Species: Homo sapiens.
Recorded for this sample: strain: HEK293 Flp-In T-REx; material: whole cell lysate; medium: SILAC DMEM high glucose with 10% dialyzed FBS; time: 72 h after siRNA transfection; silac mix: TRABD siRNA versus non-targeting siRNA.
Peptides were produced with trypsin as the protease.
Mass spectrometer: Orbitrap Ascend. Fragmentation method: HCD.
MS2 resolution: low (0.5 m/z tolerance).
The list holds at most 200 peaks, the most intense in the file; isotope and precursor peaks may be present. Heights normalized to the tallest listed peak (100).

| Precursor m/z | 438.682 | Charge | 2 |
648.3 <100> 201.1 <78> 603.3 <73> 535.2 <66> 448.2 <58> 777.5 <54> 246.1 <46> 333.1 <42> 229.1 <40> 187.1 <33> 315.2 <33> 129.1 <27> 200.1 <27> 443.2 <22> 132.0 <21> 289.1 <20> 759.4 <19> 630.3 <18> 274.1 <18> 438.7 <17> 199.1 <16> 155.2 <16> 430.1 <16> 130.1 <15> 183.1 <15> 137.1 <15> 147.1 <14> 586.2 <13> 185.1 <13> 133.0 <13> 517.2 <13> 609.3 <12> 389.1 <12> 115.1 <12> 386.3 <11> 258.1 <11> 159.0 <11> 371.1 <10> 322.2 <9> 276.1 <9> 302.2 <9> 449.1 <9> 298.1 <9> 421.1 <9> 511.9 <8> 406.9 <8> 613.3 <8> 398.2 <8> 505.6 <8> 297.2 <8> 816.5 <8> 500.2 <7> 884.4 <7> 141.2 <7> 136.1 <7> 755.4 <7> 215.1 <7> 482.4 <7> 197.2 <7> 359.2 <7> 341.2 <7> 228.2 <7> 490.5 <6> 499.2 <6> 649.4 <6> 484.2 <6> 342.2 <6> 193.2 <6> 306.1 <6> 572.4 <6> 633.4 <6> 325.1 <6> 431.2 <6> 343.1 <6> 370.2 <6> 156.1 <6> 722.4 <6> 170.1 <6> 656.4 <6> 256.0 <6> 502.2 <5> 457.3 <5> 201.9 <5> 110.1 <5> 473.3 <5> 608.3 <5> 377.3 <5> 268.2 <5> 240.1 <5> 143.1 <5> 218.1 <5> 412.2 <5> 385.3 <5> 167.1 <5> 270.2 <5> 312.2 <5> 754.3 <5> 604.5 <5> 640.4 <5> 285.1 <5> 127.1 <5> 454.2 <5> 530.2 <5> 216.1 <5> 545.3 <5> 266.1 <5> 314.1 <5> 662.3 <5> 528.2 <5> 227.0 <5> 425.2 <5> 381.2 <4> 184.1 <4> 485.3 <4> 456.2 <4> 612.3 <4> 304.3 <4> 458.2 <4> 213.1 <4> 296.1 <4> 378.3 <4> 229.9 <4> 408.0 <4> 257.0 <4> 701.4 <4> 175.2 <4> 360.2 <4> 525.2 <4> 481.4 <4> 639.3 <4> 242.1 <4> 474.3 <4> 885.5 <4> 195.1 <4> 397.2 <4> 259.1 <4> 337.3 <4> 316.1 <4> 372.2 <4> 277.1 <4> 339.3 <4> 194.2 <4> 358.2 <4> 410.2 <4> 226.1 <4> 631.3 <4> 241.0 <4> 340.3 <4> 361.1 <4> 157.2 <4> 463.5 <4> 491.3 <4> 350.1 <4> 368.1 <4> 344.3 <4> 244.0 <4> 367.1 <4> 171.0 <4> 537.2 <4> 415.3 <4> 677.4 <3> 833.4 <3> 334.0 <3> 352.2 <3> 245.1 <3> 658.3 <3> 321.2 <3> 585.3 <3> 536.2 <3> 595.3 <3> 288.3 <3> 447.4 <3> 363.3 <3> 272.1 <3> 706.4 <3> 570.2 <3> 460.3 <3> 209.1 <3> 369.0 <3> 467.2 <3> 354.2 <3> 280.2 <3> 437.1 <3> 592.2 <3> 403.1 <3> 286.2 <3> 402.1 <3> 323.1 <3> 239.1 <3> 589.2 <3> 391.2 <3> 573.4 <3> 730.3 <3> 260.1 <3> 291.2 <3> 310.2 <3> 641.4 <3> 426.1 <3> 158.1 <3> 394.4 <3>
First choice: SWC[+57.0215]GAC[+57.0215]K[+8.0142] (0.99)
Modifications: carbamidomethylation on C3, carbamidomethylation on C6 and a heavy SILAC label on K7 | Elemental formula: C29[13C]6H53N9[15N]2O11S2 | Protein: Thioredoxin domain-containing protein 12 (TXNDC12, O95881) | Location: 64-70 | Organism: Homo sapiens | Neutral mass: 875.349 Da
Assigned peaks: 603.3 -> y5, 246.1 -> a2, 315.2 -> y2, 443.2 -> y4, 274.1 -> b2, 155.2 -> y1, 137.1 -> y1-H2O, 586.2 -> y5-NH3, 386.3 -> y3, 159.0 -> W immonium, 302.2 -> y5^2, 298.1 -> y2-NH3